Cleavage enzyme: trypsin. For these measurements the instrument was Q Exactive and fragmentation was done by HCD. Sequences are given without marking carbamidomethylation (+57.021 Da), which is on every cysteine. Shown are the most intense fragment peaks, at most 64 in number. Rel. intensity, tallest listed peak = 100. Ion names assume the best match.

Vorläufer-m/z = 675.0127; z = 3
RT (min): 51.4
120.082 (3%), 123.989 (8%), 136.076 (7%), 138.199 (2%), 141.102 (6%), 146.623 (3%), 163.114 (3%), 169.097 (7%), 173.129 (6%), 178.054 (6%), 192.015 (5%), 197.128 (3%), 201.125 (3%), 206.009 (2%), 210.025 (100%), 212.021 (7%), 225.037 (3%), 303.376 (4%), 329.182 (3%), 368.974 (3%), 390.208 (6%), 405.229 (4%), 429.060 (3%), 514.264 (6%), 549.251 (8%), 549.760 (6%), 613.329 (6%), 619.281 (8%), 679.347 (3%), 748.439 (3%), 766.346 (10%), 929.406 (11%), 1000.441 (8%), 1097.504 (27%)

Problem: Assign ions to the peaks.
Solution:
120.082	immonium F
136.076	immonium Y
173.129	a2
201.125	b2
329.182	b3
390.208	y3
514.264	b5
549.251	y9^2+
613.329	b6
619.281	y5
766.346	y6
929.406	y7
1000.441	y8
1097.504	y9

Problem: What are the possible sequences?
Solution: TVQNAVITVPAYFNDSQR (confidence 0.99)

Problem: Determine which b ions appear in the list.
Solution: b2, b3, b5 and b6.

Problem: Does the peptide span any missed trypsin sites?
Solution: None were missed.